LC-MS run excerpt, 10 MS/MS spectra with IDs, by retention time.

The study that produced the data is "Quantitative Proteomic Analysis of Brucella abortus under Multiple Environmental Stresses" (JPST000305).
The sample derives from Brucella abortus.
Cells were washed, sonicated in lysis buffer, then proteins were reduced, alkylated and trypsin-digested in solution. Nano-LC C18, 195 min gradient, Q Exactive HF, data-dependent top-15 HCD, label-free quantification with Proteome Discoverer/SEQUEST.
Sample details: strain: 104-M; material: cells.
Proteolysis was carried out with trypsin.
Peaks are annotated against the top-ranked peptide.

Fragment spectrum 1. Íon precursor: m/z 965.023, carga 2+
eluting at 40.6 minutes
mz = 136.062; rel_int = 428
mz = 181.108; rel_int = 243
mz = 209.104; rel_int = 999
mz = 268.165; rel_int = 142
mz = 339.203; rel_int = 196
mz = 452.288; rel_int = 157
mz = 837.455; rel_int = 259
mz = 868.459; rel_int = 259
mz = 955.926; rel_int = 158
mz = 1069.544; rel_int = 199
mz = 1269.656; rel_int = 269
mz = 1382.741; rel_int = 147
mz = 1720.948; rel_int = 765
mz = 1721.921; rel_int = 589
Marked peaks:
y9: 868.46
y11: 1069.54
y13: 1269.66
y14: 1382.74
y18: 1720.95
b2: 209.10
a2: 181.11
int. PAV: 268.17
int. APAV: 339.20
int. PAVAI: 452.29
Interpretation: HAPAVAISINSPGGAPVQSR [90%]

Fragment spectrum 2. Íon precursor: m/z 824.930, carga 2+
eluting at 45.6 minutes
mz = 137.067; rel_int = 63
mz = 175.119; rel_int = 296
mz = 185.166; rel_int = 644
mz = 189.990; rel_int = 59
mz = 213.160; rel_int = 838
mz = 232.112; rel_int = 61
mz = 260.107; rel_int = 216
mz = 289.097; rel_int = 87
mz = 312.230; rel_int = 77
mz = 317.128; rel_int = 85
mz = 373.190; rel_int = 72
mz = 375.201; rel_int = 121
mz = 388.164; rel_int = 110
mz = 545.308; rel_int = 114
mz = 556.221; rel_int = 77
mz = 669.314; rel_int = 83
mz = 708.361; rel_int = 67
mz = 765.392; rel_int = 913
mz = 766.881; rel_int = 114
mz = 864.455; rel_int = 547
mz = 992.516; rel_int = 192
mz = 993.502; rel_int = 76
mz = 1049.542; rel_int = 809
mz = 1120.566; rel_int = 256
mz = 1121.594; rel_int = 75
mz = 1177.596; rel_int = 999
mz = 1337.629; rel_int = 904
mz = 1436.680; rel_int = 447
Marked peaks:
y1: 175.12
y3: 375.20
y5: 545.31
y6: 708.36
y7: 765.39
y8: 864.46
y9: 992.52
y10: 1049.54
y11: 1120.57
y12: 1177.60
y13: 1337.63
y13^2: 669.31
y14: 1436.68
b2: 213.16
b3: 312.23
y15-NH3^2: 766.88
a2: 185.17
int. VC[Carbamidomethyl]-CO: 232.11
int. VC[Carbamidomethyl]: 260.11
int. C[Carbamidomethyl]GA: 289.10
int. VC[Carbamidomethyl]G: 317.13
int. IVC[Carbamidomethyl]: 373.19
int. VC[Carbamidomethyl]GA: 388.16
Interpretation: VIVC[Carbamidomethyl]GAGQVGYGIAER [99%]

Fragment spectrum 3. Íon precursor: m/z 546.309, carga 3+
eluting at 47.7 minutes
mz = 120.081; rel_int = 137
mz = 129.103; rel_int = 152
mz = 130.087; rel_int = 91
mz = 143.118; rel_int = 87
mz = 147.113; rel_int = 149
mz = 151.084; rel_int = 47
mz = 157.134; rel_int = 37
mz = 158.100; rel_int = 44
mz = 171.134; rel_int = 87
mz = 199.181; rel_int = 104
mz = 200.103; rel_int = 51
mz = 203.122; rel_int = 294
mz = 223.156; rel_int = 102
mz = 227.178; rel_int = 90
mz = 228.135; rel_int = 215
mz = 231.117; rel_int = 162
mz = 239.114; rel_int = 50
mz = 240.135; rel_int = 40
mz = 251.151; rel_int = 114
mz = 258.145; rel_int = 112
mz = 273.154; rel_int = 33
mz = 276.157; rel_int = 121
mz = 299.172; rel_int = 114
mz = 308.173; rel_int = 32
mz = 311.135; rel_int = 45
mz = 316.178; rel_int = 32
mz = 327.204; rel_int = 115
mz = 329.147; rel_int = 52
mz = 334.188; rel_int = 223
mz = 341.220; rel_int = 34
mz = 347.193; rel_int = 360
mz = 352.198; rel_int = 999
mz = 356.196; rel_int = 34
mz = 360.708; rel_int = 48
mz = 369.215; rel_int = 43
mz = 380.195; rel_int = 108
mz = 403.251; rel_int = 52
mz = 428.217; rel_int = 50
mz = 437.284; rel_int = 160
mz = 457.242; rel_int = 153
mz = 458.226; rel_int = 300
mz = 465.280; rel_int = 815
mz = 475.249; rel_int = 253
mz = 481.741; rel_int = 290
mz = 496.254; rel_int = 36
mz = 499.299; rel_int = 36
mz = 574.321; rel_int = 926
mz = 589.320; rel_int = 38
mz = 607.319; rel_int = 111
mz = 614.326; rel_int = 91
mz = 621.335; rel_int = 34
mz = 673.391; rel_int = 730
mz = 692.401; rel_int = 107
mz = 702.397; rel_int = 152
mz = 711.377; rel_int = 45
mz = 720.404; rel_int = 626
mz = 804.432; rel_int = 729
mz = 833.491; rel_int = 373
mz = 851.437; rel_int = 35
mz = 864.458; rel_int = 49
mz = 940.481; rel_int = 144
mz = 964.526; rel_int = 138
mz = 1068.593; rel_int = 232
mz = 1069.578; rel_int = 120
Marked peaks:
y1: 147.11
y2: 276.16
y3: 347.19
y4: 475.25
y5: 574.32
y6: 673.39
y7: 804.43
b3: 352.20
b4: 465.28
b7: 720.40
b7^2: 360.71
b8: 833.49
b9: 964.53
y1-H2O: 129.10
y1-NH3: 130.09
y2-H2O: 258.15
y4-H2O: 457.24
y4-NH3: 458.23
b3-H2O: 334.19
b7-H2O: 702.40
int. QA: 200.10
int. MV-CO: 203.12
int. HI-CO: 223.16
int. VQ: 228.14
int. MV: 231.12
int. TH: 239.11
int. HI: 251.15
int. VQA: 299.17
int. QAE-H2O: 311.14
int. VVQ: 327.20
int. QAE: 329.15
int. IPTG: 369.22
int. VQAE: 428.22
Interpretation: ITHIPTGIMVVQAEK [99%]

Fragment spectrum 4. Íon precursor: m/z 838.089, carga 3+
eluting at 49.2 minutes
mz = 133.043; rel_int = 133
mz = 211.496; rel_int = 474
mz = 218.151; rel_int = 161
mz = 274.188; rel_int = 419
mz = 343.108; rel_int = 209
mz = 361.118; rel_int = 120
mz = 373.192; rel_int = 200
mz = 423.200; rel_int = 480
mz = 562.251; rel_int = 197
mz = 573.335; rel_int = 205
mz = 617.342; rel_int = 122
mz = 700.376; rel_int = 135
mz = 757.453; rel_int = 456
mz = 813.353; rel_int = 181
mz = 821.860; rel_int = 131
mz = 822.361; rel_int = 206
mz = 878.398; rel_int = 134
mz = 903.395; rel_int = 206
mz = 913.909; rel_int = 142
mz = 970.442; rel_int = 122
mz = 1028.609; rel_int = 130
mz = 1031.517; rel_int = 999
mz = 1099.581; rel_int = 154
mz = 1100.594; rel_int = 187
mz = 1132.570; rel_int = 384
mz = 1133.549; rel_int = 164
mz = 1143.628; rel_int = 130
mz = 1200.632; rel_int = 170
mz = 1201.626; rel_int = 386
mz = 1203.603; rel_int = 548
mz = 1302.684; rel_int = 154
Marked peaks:
y2: 218.15
y6: 573.34
y8: 757.45
y11: 1028.61
y12: 1143.63
b4: 423.20
b8: 903.40
b15^2: 821.86
b16^2: 878.40
b17^2: 913.91
b18^2: 970.44
b10-H2O^2: 562.25
b15^2+i: 822.36
Interpretation: GDLHIDDHHTVEDTGIALGQAVAK [90%]

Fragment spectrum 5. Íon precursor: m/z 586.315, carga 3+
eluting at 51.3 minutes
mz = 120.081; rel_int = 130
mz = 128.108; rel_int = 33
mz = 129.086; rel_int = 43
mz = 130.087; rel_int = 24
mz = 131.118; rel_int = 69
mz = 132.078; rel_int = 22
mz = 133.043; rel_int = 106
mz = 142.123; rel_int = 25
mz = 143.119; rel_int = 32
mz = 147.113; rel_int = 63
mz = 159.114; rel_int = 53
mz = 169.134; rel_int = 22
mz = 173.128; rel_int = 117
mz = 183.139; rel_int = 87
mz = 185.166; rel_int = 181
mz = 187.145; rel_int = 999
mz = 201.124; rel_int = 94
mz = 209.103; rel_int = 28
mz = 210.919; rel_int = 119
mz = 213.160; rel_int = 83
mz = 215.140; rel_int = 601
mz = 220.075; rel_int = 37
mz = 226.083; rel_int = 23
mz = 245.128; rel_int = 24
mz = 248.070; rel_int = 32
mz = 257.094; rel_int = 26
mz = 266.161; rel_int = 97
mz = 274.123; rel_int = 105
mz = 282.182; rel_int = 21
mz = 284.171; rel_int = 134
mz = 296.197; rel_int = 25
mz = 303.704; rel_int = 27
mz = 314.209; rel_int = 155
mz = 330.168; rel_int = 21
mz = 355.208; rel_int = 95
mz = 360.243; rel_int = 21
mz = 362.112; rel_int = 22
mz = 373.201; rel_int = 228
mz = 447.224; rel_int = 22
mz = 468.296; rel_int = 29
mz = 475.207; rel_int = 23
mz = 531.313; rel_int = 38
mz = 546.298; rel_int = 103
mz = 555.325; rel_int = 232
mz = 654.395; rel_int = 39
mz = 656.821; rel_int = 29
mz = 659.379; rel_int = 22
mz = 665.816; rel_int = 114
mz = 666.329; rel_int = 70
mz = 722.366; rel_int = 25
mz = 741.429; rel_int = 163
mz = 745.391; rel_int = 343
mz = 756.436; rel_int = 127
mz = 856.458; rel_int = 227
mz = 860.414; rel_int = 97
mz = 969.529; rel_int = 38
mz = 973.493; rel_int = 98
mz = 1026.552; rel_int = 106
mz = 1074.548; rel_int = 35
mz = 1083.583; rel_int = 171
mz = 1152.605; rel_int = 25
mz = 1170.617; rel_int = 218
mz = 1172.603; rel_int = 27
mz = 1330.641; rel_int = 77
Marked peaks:
y1: 147.11
y2: 284.17
y3: 355.21
y4: 468.30
y5: 555.33
y6: 654.40
y7: 741.43
y8: 856.46
y9: 969.53
y10: 1026.55
y11: 1083.58
y12: 1170.62
y13: 1330.64
y13^2: 665.82
y14^2: 722.37
b2: 215.14
b3: 314.21
y1-NH3: 130.09
y2-H2O: 266.16
y12-H2O: 1152.61
y13-H2O^2: 656.82
b3-H2O: 296.20
a2: 187.15
int. SL-CO: 173.13
int. LV-CO: 185.17
int. SL: 201.12
int. AH: 209.10
int. LV: 213.16
int. C[Carbamidomethyl]S-CO: 220.08
int. C[Carbamidomethyl]S: 248.07
int. IC[Carbamidomethyl]: 274.12
int. C[Carbamidomethyl]SGG: 362.11
immonium C(cam): 133.04
Interpretation: TLVIC[Carbamidomethyl]SGGLDSVSLAHK [99%]

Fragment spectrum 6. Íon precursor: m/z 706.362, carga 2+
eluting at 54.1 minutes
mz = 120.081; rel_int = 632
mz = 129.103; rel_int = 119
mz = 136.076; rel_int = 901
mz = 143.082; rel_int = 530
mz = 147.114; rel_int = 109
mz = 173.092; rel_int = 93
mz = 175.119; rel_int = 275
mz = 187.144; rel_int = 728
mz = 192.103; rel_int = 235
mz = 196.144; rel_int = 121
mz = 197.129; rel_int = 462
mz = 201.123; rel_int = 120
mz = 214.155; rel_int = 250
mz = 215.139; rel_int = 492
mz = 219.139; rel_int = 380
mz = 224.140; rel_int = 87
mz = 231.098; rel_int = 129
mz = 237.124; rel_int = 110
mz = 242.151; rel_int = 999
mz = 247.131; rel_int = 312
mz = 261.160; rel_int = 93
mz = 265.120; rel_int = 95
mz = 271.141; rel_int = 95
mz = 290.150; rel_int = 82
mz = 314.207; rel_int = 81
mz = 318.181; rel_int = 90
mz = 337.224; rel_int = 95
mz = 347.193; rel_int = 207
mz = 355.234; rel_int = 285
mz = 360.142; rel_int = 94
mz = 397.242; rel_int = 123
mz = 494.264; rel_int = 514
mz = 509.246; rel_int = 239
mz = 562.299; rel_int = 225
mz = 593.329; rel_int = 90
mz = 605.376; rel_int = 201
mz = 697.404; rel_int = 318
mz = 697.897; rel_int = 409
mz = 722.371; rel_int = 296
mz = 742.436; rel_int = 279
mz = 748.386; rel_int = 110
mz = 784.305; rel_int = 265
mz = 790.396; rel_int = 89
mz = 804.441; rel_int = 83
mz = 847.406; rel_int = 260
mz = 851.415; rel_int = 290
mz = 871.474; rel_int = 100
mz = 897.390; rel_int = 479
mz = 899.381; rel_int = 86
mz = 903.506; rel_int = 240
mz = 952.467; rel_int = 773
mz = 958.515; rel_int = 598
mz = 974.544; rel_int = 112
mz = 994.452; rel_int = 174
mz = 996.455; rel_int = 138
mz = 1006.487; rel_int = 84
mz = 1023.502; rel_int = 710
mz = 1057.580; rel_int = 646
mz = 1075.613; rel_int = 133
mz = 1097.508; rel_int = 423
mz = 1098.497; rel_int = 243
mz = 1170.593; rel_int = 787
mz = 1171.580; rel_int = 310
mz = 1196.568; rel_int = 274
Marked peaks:
y1: 147.11
y3: 347.19
y4: 494.26
y5: 593.33
y6: 722.37
y7: 851.42
y8: 952.47
y9: 1023.50
b2: 143.08
b3: 242.15
y1-H2O: 129.10
y9-NH3: 1006.49
b3-H2O: 224.14
a3: 214.16
int. AVF: 318.18
int. TEE: 360.14
immonium F: 120.08
Interpretation: AAVFATEEVFAEK [99%]

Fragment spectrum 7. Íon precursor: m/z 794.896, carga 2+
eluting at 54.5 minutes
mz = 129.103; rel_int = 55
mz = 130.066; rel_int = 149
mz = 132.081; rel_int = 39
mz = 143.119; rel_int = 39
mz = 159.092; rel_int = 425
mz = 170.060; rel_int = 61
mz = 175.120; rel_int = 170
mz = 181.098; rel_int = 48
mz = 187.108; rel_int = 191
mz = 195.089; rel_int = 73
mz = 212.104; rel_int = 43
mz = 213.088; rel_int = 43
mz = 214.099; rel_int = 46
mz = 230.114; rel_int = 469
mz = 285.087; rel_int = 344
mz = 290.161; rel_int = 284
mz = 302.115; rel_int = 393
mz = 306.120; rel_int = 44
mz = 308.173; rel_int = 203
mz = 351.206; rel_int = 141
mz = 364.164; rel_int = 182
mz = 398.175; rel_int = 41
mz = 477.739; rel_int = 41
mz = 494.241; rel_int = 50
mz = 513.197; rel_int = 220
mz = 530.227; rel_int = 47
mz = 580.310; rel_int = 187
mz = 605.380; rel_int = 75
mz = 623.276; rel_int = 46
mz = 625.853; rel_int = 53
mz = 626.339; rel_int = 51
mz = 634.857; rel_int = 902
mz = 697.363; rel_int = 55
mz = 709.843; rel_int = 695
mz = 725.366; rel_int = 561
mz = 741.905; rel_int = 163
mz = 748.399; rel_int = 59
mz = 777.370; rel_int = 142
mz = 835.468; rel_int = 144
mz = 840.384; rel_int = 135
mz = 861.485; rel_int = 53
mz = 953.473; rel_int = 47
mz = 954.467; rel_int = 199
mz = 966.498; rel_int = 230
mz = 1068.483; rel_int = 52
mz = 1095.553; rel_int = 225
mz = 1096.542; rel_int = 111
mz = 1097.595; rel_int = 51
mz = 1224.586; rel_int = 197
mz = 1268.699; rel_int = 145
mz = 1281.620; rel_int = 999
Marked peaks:
y1: 175.12
y5: 605.38
y7: 835.47
y8: 966.50
y9: 1095.55
y10: 1224.59
y11: 1281.62
y12^2: 709.84
b3: 308.17
b5: 494.24
b6: 623.28
b3-H2O: 290.16
a2: 143.12
Interpretation: GLHGEEMTEFGLLR [99%]

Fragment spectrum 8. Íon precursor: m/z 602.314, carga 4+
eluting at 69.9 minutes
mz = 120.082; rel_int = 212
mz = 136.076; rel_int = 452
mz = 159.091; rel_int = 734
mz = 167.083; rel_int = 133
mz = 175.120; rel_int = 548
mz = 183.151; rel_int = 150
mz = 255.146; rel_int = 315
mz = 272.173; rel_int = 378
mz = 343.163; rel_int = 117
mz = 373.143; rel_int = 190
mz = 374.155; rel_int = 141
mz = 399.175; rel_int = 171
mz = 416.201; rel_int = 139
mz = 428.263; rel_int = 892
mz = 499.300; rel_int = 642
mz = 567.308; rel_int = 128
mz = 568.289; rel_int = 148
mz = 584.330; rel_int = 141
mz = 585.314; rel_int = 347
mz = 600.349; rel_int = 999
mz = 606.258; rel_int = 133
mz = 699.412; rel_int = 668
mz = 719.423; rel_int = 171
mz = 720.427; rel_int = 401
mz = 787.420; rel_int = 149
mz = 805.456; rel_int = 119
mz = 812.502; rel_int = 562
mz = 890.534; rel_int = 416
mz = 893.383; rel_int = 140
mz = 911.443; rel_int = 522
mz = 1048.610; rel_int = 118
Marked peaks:
y1: 175.12
y2: 272.17
y4: 428.26
y5: 499.30
y6: 600.35
y7: 699.41
y8: 812.50
b6: 606.26
y2-NH3: 255.15
b9-H2O: 893.38
int. GADV: 343.16
immonium F: 120.08
immonium Y: 136.08
Interpretation: FTGANDYAAIEGADVVIVTAGVPR [90%]

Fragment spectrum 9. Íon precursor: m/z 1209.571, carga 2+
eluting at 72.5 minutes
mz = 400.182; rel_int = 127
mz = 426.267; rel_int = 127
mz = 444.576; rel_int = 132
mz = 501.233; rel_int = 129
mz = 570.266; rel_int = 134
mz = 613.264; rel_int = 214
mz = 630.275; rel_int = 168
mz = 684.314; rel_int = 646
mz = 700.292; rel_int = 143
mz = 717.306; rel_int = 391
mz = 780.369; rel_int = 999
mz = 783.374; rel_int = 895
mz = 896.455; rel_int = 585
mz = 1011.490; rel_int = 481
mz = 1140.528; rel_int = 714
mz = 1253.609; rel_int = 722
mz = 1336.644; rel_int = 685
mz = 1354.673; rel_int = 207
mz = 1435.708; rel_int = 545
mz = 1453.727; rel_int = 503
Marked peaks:
b5: 570.27
b6: 684.31
b7: 783.37
b8: 896.46
b9: 1011.49
b10: 1140.53
b11: 1253.61
b12: 1354.67
b13: 1453.73
y6-H2O: 630.28
b12-H2O: 1336.64
b13-H2O: 1435.71
int. GDNL: 400.18
Interpretation: AVDFHNVIDELTVSETGDNLET [90%]

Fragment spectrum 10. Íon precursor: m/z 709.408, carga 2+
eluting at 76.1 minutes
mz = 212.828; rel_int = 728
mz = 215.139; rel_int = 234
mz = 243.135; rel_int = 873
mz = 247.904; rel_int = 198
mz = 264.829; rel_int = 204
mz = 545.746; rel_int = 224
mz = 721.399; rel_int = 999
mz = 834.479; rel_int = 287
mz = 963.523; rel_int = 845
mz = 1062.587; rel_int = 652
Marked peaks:
y7: 721.40
y8: 834.48
y9: 963.52
y10: 1062.59
b2: 243.14
a2: 215.14
Interpretation: ELIVELGASLFAR [90%]